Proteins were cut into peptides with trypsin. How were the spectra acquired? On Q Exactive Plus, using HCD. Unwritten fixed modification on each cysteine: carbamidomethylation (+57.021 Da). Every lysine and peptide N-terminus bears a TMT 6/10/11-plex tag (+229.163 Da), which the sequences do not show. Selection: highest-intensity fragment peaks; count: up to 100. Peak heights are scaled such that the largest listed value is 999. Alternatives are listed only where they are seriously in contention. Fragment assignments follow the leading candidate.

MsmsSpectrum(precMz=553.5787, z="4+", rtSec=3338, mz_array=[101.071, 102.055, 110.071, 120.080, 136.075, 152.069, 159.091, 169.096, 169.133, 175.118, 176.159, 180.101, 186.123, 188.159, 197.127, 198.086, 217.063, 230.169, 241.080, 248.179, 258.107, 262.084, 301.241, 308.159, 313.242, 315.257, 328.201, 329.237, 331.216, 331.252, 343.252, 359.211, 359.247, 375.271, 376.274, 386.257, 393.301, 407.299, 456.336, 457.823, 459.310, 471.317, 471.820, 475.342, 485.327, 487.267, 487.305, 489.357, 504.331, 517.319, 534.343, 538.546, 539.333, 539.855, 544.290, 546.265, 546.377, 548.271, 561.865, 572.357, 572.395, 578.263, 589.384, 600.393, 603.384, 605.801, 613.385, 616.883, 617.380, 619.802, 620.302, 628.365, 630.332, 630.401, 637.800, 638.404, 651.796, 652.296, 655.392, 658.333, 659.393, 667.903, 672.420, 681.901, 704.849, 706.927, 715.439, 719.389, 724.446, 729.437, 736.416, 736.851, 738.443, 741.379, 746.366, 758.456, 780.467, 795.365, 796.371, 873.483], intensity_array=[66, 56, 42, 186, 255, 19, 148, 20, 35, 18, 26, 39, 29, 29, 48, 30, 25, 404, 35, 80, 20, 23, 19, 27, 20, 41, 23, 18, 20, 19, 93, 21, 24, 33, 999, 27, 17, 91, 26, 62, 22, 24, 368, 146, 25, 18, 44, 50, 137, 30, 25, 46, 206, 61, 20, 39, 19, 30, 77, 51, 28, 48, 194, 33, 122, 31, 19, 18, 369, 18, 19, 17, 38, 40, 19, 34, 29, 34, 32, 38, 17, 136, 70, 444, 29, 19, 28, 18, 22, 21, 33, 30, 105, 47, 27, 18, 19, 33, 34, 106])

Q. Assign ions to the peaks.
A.
101.071: immonium Q
102.055: immonium E
136.075: immonium Y
230.169: whole tag
258.107: internal-QE
262.084: internal-M(+15.99)N
315.257: a1
343.252: b1
359.247: y1-NH3
376.274: y1
407.299: b3++
456.336: b2
459.310: internal-KE-CO
471.820: b4++
475.342: y2
487.305: internal-KE
572.357: y3-NH3
589.384: y3
617.380: b6++
672.420: y4-CH4SO
681.901: b7++
719.389: y4-NH3
729.437: b8-H2O++
736.416: y4
738.443: b8++

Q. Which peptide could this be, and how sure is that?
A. LLKEYQELM(+15.99)NVK
Certainty: high
Could also be: none

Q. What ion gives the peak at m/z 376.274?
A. For m/z 376.274, the assignment is y1: the last residue (K), charge 1+.

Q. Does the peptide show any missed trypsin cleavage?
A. 1 found, after K3.